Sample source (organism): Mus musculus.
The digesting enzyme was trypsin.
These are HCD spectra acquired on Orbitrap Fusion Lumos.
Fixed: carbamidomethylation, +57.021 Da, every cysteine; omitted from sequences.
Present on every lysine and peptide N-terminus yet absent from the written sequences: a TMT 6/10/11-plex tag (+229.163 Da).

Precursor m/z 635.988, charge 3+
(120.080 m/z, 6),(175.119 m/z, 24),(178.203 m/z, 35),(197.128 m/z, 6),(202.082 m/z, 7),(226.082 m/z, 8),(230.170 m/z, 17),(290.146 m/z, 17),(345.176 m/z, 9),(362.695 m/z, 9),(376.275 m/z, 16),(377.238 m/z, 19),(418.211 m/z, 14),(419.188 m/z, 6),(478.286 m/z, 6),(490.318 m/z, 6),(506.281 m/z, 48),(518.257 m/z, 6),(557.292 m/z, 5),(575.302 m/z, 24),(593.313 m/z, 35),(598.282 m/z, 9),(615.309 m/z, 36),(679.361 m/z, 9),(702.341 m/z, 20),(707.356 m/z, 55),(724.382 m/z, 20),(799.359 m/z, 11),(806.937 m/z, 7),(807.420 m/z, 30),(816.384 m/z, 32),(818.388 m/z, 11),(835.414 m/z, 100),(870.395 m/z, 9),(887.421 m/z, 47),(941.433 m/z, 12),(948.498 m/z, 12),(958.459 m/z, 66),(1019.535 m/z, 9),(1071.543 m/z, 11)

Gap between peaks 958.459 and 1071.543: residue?
The gap amounts to 113.084; the matching residue is leucine or isoleucine (L/I) at residue mass 113.084.

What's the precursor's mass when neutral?
It comes to 1904.942 Da, via (m/z − 1.00728) × 3.

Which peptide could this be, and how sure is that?
* FESNQLAANSPVEDR (high, 99%)

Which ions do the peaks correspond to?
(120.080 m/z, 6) [imm F],(175.119 m/z, 24) [y1],(178.203 m/z, 35) [unknown],(197.128 m/z, 6) [internal PV],(202.082 m/z, 7) [internal SN],(226.082 m/z, 8) [unknown],(230.170 m/z, 17) [whole tag],(290.146 m/z, 17) [y2],(345.176 m/z, 9) [unknown],(362.695 m/z, 9) [unknown],(376.275 m/z, 16) [unknown],(377.238 m/z, 19) [b1],(418.211 m/z, 14) [unknown],(419.188 m/z, 6) [y3],(478.286 m/z, 6) [a2],(490.318 m/z, 6) [unknown],(506.281 m/z, 48) [b2],(518.257 m/z, 6) [y4],(557.292 m/z, 5) [unknown],(575.302 m/z, 24) [b3-H2O],(593.313 m/z, 35) [b3],(598.282 m/z, 9) [y5-NH3],(615.309 m/z, 36) [y5],(679.361 m/z, 9) [a4],(702.341 m/z, 20) [y6],(707.356 m/z, 55) [b4],(724.382 m/z, 20) [unknown],(799.359 m/z, 11) [y7-NH3],(806.937 m/z, 7) [unknown],(807.420 m/z, 30) [a5],(816.384 m/z, 32) [y7],(818.388 m/z, 11) [b5-NH3],(835.414 m/z, 100) [b5],(870.395 m/z, 9) [y8-NH3],(887.421 m/z, 47) [y8],(941.433 m/z, 12) [y9-NH3],(948.498 m/z, 12) [b6],(958.459 m/z, 66) [y9],(1019.535 m/z, 9) [b7],(1071.543 m/z, 11) [y10]

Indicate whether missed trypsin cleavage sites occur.
It has none.

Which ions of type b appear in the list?
b1, b2, b3, b4, b5, b6 and b7.

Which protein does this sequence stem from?
[Pyruvate dehydrogenase [acetyl-transferring]]-phosphatase 2, mitochondrial (Pdp2, Q504M2), residues 112 to 126.